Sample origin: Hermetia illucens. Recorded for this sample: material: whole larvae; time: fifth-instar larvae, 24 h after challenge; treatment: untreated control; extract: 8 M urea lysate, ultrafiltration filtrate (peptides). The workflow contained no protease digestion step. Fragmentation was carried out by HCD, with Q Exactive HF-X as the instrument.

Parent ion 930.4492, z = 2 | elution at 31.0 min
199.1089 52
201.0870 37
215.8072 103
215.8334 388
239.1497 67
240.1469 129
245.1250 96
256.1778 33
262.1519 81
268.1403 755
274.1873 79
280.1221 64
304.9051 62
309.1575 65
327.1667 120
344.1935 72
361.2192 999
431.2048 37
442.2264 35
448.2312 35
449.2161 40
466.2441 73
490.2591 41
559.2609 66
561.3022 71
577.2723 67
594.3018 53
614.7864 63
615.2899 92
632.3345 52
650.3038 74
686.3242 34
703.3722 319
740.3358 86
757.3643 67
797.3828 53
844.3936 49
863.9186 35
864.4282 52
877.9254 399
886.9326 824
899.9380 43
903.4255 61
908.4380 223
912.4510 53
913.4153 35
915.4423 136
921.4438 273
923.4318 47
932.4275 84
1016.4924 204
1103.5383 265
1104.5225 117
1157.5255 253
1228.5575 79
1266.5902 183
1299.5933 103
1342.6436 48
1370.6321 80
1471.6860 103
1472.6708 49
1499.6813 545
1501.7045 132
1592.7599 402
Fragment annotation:
ion	m/z
y2 +RS	262.1519
y3 +V	361.2192
y4 +E	490.2591
y5 +A	561.3022
y6 +A	632.3345
y7 +A	703.3722
y10 +SPE	1016.4924
y11 +S	1103.5383
y12 +Y	1266.5902
y15 +PTQ	1592.7599
b2 +[Gln->pyro-Glu]-QR	268.1403
b4 +PT	466.2441
b5 +Q	594.3018
b6 +Y	757.3643
b7 +S	844.3936
b10 +SPE	1157.5255
b11 +A	1228.5575
b11^2	614.7864
b12 +A	1299.5933
b12^2	650.3038
b13 +A	1370.6321
b14 +E	1499.6813
b16^2 +VR	877.9254
y2-NH3	245.1250
y3-NH3	344.1935
y9-NH3	912.4510
b4-H2O	448.2312
b4-NH3	449.2161
b5-NH3	577.2723
b6-NH3	740.3358
b8-H2O	913.4153
a2	240.1469
a13	1342.6436
a14	1471.6860
p-H2O^2	921.4438
internal PT	199.1089
internal EA	201.0870
internal VR	256.1778
internal PTQ-H2O	309.1575
internal PTQ	327.1667
b11^2+i	615.2899
Rank 1: [Gln->pyro-Glu]-QRPTQYSSPEAAAEVRS
Match confidence: 99%
Competing matches: none close
Molecular formula: C78H122N24O29; Precursor mass error: +1.6 ppm; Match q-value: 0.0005; From protein: Pupal cuticle protein Edg-78E (HERILL_LOCUS13156, A0A7R8V1D0); Precursor neutral mass: 1858.884 Da